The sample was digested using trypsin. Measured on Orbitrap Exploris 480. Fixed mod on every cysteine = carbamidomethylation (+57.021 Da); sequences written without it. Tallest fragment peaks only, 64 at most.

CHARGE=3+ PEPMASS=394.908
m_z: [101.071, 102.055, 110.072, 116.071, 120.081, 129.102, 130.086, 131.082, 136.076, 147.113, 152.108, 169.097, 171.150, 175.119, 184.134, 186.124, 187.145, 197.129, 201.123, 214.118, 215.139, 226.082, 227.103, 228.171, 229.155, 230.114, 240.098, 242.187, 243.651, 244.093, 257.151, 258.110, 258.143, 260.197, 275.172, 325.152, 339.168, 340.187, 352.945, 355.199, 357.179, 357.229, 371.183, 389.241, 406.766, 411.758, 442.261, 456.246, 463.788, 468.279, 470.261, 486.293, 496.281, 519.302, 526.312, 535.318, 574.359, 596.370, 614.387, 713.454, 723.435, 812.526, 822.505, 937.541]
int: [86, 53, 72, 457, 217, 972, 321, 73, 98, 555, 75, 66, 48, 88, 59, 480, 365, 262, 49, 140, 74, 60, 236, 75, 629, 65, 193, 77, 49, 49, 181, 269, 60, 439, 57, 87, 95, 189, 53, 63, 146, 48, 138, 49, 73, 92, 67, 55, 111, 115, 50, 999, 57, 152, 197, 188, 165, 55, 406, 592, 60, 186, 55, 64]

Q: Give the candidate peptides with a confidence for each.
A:
  LE[Methyl]NVVKPEIK (prob. 90%)

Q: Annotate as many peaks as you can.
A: 102.055 (Imm-E); 129.102 (y1-H2O); 130.086 (y1-NH3); 147.113 (y1); 186.124 (int NV-CO); 214.118 (int NV); 227.103 (int PE); 228.171 (int VK); 229.155 (a2); 230.114 (int E[Methyl]N-CO); 240.098 (int E[Methyl]N-H2O); 242.187 (y2-H2O); 243.651 (y4 2+); 257.151 (b2); 258.110 (int E[Methyl]N); 260.197 (y2); 339.168 (int E[Methyl]NV-H2O); 340.187 (int PEI); 355.199 (int KPE); 357.179 (int E[Methyl]NV); 357.229 (y6 2+); 389.241 (y3); 406.766 (y7 2+); 456.246 (int E[Methyl]NVV); 463.788 (y8 2+); 468.279 (y4-H2O); 470.261 (b4); 486.293 (y4); 526.312 (y9-H2O 2+); 535.318 (y9 2+); 596.370 (y5-H2O); 614.387 (y5); 713.454 (y6); 812.526 (y7)

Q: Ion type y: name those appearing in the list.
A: y1, y2, y3, y4, y5, y6, y7, y8 and y9.

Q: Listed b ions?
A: b2 and b4.